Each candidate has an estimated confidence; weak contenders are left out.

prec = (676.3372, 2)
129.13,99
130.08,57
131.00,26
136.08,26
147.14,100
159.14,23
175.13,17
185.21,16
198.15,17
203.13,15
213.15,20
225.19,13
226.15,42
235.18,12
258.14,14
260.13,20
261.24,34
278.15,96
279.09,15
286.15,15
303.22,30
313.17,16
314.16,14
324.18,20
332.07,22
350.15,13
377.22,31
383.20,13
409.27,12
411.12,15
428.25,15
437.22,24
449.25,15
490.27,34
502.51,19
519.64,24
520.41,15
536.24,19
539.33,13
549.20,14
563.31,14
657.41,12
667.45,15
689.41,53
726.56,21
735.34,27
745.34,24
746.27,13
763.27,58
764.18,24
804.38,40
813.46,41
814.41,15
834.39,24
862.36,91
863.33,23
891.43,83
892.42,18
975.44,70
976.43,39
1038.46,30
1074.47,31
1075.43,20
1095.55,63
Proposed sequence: (-18.01)-EDSPQSHVLVMK 99%
Modified residues: dehydration on the N-terminus; Chemical formula: C58H94N16O19S; Calculated mass: 1350.6602 Da; Mass error: -0.3 ppm; Bonds covered: 10 of 11; Protein's organism: Mus musculus; Measured neutral mass: 1350.660 Da
Ions assigned: {"y1-H2O": 129.13, "y1": 147.14, "y2-H2O": 260.13, "y2": 278.15, "a3": 286.15, "y3": 377.22, "a4": 383.20, "b4": 411.12, "y4": 490.27, "b5": 539.33, "y10 2+": 563.31, "parent-H2O 2+": 667.45, "y6": 726.56, "a7": 735.34, "b7-H2O": 745.34, "b7": 763.27, "b7 M+1": 764.18, "y7": 813.46, "y7 M+1": 814.41, "a8": 834.39, "b8": 862.36, "b8 M+1": 863.33, "b9": 975.44, "b9 M+1": 976.43, "y9": 1038.46, "b10": 1074.47, "b10 M+1": 1075.43}

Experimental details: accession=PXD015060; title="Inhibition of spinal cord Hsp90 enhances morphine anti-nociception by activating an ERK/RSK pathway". The biological source of the sample is Mus musculus. Conditions of this sample: material: spinal cord lysate; extract: SDS-PAGE gel slice, in-gel trypsin digest. Instrument = Orbitrap Fusion Lumos. Fragments were measured at unit resolution, so match them within 0.5 m/z.